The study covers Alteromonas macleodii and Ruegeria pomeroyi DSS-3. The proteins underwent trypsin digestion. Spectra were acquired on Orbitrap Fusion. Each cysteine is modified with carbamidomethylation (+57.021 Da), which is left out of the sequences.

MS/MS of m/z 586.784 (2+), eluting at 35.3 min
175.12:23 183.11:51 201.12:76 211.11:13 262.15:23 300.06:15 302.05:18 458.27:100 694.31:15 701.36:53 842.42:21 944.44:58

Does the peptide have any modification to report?
No, none.

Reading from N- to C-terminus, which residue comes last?
Arginine [R].

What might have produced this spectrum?
EVDGANEPVSR 0.90

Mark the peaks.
[(175.12, "y1"), (201.12, "a2"), (211.11, "b2-18"), (262.15, "y2"), (458.27, "y4"), (701.36, "y6"), (944.44, "y9")]

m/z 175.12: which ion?
The peak at m/z 175.12 is the ion y1, which here means the last residue (R), charge 1+.